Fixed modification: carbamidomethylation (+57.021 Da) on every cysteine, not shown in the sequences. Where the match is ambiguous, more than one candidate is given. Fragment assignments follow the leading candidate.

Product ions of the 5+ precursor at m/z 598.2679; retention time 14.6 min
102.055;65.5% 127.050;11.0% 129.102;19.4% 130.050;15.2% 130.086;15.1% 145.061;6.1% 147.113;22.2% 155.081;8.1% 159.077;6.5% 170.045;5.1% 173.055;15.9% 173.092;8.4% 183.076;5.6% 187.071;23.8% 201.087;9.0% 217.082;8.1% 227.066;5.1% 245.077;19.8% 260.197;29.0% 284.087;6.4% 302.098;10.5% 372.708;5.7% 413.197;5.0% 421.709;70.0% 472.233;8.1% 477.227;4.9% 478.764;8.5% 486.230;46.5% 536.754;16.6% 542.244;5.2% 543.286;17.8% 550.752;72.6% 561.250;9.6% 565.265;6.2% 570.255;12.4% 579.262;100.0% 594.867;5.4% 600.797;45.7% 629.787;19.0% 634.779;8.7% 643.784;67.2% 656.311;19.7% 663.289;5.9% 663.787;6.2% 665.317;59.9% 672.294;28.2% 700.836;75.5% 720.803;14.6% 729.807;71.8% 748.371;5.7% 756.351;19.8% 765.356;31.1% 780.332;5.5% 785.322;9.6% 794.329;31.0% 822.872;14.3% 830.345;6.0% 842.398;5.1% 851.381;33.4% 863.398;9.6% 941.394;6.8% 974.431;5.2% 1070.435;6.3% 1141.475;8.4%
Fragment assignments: 102.055 (immonium E) | 129.102 (y1-H2O) | 130.086 (y1-NH3) | 145.061 (int(GD-CO)) | 147.113 (y1) | 155.081 (int(GP)) | 159.077 (int(EG-CO)) | 173.055 (int(GD)) | 173.092 (int(EA-CO)) | 183.076 (int(EA-H2O)) | 187.071 (int(EG)) | 201.087 (int(EA)) | 217.082 (int(DE-CO)) | 227.066 (int(DE-H2O)) | 245.077 (int(DE)) | 260.197 (y2) | 284.087 (int(EGD-H2O)) | 302.098 (int(EGD)) | 413.197 (b7-NH3(2+)) | 421.709 (b7(2+)) | 477.227 (b8-H2O(2+)) | 478.764 (y8(2+)) | 486.230 (b8(2+)) | 542.244 (b9-NH3(2+)) | 543.286 (y9(2+)) | 550.752 (b9(2+)) | 570.255 (b10-H2O(2+)) | 579.262 (b10(2+)) | 594.867 (precursor-NH3(5+)) | 600.797 (y10(2+)) | 634.779 (b11-H2O(2+)) | 643.784 (b11(2+)) | 656.311 (y11-H2O(2+)) | 663.289 (b12-H2O(2+)) | 663.787 (b12-NH3(2+)) | 665.317 (y11(2+)) | 672.294 (b12(2+)) | 700.836 (y12(2+)) | 720.803 (b13-H2O(2+)) | 729.807 (b13(2+)) | 756.351 (y13-H2O(2+)) | 765.356 (y13(2+)) | 785.322 (b14-H2O(2+)) | 794.329 (b14(2+)) | 822.872 (y14(2+)) | 851.381 (y15(2+))
Peptide candidates:
  RVREEGDEEGEGDEAEDEEQRGPELK | 99%
Formula: C118H187N37O54; Mass error: +0.2 ppm; Explained intensity: 88%; Cleavages seen: 14 of 25; From protein: Transcription elongation factor SPT6 (SUPT6H, Q7KZ85); Precursor neutral mass: 2986.303 Da

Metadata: Organism of origin: Homo sapiens. Conditions of this sample: method: Q Exactive, LC-MS/MS. Peptides were generated by digestion with trypsin. Fragmentation by HCD.